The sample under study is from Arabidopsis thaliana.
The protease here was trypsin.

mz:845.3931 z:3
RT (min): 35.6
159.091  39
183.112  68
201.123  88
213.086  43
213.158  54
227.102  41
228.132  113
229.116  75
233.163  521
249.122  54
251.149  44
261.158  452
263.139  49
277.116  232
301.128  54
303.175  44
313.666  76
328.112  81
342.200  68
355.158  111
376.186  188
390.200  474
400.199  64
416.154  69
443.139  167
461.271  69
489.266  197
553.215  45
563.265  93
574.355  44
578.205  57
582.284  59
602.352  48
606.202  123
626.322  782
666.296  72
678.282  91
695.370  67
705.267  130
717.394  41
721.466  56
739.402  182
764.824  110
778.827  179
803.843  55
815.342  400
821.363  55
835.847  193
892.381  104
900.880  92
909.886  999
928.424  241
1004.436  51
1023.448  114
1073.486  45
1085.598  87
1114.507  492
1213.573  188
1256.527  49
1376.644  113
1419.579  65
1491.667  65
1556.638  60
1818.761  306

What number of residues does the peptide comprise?
It contains 20 residues.

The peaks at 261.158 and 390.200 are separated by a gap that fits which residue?
Spacing 129.042 -> glutamate (E), residue mass 129.043.

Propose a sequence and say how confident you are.
1) IFEVLNPDDDYVWIHDYHLM (prob. 0.99)

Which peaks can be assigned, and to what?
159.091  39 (immonium W)
183.112  68 (n/a)
201.123  88 (int(EV-28))
213.086  43 (int(PD))
213.158  54 (int(VL))
227.102  41 (n/a)
228.132  113 (int(LN))
229.116  75 (int(EV))
233.163  521 (a2)
249.122  54 (int(FE-28))
251.149  44 (int(IH))
261.158  452 (b2)
263.139  49 (y2)
277.116  232 (int(FE))
301.128  54 (int(YH))
303.175  44 (n/a)
313.666  76 (n/a)
328.112  81 (int(PDD))
342.200  68 (int(EVL))
355.158  111 (n/a)
376.186  188 (int(FEV))
390.200  474 (b3)
400.199  64 (y3)
416.154  69 (int(HDY))
443.139  167 (int(PDDD))
461.271  69 (a4)
489.266  197 (b4)
553.215  45 (int(HDYH))
563.265  93 (y4)
574.355  44 (a5)
578.205  57 (n/a)
582.284  59 (n/a)
602.352  48 (b5)
606.202  123 (int(PDDDY))
626.322  782 (n/a)
666.296  72 (n/a)
678.282  91 (y5)
695.370  67 (n/a)
705.267  130 (int(PDDDYV))
717.394  41 (n/a)
721.466  56 (n/a)
739.402  182 (n/a)
764.824  110 (n/a)
778.827  179 (n/a)
803.843  55 (y12^2)
815.342  400 (y6)
821.363  55 (n/a)
835.847  193 (n/a)
892.381  104 (n/a)
900.880  92 (y14-18^2)
909.886  999 (y14^2)
928.424  241 (y7)
1004.436  51 (n/a)
1023.448  114 (y16^2)
1073.486  45 (n/a)
1085.598  87 (n/a)
1114.507  492 (y8)
1213.573  188 (y9)
1256.527  49 (n/a)
1376.644  113 (y10)
1419.579  65 (n/a)
1491.667  65 (y11)
1556.638  60 (n/a)
1818.761  306 (y14)

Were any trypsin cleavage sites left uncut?
None.

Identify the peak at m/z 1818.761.
The peak at m/z 1818.761 is assigned to y14, which represents the last 14 residues (PDDDYVWIHDYHLM), charge 1+.

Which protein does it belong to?
Probable alpha,alpha-trehalose-phosphate synthase [UDP-forming] 11 (TPS11, Q9ZV48), residues 182 to 201; the same sequence is also encoded elsewhere (other genes: 3).